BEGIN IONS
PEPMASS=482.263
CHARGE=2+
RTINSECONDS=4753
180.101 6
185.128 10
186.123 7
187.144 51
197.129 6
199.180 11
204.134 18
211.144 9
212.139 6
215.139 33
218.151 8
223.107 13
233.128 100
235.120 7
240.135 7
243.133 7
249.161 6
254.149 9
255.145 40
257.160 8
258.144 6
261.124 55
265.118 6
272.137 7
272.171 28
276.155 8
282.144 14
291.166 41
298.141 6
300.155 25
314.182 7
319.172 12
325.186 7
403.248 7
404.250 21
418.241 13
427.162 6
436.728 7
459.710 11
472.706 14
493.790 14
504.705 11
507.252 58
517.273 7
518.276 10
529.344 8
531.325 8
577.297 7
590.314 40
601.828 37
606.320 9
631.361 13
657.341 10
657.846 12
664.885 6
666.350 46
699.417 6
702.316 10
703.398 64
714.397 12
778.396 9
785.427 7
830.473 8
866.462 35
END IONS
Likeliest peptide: PYLGELSGK (0.85)
Formula: C44H70N10O14
Monoisotopic mass: 962.5073 Da
Explained intensity: 38%
Order not shown by the fragments: G4-E5, G8-K9
Ions assigned: 186.123 y2-H2O; 204.134 y2; 233.128 a2; 258.144 y5-H2O++; 261.124 b2; 282.144 internal LGE-H2O; 291.166 y3; 300.155 internal LGE; 404.250 y4; 590.314 y6; 703.398 y7; 866.462 y8

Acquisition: The sample under study is from Chlorobaculum tepidum TLS. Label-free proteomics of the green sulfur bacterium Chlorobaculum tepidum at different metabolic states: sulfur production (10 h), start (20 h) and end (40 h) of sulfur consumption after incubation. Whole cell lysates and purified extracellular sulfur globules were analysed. Sample details: material: whole cell lysate; time: 40 hours post incubation. Peptides were produced with trypsin as the protease. The experiment used HCD for fragmentation.